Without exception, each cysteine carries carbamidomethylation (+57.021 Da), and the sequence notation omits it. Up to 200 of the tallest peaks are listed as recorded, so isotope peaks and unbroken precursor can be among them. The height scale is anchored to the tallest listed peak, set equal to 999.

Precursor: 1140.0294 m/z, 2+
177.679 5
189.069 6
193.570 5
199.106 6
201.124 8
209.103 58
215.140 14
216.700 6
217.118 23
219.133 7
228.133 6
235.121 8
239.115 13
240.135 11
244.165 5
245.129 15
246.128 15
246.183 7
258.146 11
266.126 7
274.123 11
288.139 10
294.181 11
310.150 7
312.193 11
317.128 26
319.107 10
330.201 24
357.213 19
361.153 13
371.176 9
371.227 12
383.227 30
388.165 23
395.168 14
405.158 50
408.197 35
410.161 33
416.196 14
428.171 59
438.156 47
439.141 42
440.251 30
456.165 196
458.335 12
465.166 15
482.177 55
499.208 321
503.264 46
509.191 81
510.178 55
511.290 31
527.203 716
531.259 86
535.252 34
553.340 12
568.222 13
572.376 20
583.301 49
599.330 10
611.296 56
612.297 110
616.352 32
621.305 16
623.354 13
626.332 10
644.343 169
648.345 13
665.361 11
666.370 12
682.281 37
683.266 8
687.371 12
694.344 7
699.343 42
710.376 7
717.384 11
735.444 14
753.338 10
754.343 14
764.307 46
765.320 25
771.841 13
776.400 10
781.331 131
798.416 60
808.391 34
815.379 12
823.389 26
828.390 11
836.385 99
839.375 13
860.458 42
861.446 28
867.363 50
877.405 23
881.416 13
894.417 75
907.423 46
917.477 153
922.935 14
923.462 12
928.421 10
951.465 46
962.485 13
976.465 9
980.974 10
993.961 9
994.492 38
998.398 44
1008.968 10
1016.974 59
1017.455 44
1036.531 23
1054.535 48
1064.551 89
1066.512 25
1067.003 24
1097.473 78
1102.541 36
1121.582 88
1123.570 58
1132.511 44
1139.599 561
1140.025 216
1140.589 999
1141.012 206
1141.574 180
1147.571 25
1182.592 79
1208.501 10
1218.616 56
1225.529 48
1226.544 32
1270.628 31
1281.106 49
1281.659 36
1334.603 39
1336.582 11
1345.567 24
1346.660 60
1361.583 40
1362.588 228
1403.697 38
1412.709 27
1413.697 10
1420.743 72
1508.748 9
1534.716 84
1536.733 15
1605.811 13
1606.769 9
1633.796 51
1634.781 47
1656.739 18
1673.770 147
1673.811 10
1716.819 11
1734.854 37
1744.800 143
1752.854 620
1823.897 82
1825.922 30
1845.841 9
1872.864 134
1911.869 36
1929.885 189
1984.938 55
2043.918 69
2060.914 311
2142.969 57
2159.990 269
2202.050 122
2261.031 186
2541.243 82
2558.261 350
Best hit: CGTHAPGWMVGAHPTLAQGMVT
Certainty: 99%
Chemical formula: C98H151N29O28S3
Theoretical neutral mass: 2278.0445 Da
Matched intensity: 44%
Cleavages seen: 14 of 21
Measured neutral mass: 2278.044 Da
Order not shown by the fragments: C1-T3, P6-W8, G11-A12, P14-L16
Peak labels: 219.133: y2, 535.252: y5, 917.477: y9, 1054.535: y10, 1182.592: y12, 1281.659: y13, 1412.709: y14, 1752.854: y17, 1823.897: y18, 980.974: y19^2+, 319.107: b3, 456.165: b4, 527.203: b5, 867.363: b8, 998.398: b9, 1097.473: b10, 1225.529: b12, 1362.588: b13, 1673.770: b16, 1744.800: b17, 1872.864: b18, 1929.885: b19, 2060.914: b20, 2159.990: b21, 201.124: y2-H2O, 1036.531: y10-H2O, 1734.854: y17-H2O, 438.156: b4-H2O, 509.191: b5-H2O, 771.841: b15-H2O^2+, 928.421: b18-NH3^2+, 1911.869: b19-H2O, 2043.918: b20-NH3, 2142.969: b21-NH3, 428.171: a4, 499.208: a5, 1716.819: a17, 1140.025: precursor^2+, 189.069: int GM, 199.106: int PT, 209.103: int HA, 215.140: int TL, 228.133: int VGA, 235.121: int HP, 239.115: int TH, 266.126: int GAH, 288.139: int MVG, 294.181: int PTL-H2O, 310.150: int THA, 312.193: int PTL, 317.128: int QGM, 383.227: int PTLA, 388.165: int AQGM, 416.196: int QGMV, 511.290: int PTLAQ

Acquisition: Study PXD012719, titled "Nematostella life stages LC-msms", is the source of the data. The sample derives from Nematostella vectensis. enzyme=trypsin. The instrument was Q Exactive. Note that fragments of known charge are reported as if singly charged.